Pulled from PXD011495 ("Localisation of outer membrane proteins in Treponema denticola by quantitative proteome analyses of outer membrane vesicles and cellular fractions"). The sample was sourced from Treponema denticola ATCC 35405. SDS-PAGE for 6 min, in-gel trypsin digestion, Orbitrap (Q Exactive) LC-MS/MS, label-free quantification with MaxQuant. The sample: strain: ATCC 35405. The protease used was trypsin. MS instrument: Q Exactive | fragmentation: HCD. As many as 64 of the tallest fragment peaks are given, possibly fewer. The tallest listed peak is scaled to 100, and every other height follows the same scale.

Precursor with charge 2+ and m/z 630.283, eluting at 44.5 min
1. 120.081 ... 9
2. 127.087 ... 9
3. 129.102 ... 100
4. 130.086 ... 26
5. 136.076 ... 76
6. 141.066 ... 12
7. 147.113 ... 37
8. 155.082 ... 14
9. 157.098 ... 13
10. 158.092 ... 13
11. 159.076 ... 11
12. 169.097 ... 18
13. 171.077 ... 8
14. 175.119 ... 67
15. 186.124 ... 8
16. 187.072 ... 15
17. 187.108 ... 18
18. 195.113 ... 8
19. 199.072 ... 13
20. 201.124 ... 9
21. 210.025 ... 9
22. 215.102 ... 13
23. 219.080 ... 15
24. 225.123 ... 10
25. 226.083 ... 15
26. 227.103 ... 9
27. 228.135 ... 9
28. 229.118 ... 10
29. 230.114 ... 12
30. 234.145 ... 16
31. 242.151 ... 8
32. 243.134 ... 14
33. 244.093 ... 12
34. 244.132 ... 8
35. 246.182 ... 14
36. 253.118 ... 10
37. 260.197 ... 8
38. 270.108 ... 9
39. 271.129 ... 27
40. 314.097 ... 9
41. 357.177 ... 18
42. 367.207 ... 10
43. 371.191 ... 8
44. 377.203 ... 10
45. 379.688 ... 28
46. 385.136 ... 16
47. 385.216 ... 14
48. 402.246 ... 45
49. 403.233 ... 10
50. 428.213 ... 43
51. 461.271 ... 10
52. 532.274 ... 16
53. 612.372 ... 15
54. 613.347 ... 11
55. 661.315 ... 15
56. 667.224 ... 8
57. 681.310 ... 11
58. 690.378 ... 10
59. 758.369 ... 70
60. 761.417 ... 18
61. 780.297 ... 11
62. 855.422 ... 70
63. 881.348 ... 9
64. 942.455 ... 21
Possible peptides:
#1 ADMSPPEELDR (near certain)
Mods: none
Elemental formula: C51H82N14O21S
Share of listed intensity explained: 33%
Backbone bonds with an ion: 8 of 10
From protein: Selenide, water dikinase (selD, Q73JP8)
Position in protein: 193-203
Taxon: Treponema denticola
Order not fixed by the main ion series: A1-D2, L9-D10
Annotated peaks: 158.092 -> y1-NH3, 159.076 -> a2, 175.119 -> y1, 187.072 -> b2, 379.688 -> y6++, 385.216 -> y3-H2O, 403.233 -> y3, 428.213 -> y7++, 532.274 -> y4, 661.315 -> y5, 681.310 -> internal PPEELD, 758.369 -> y6, 855.422 -> y7, 942.455 -> y8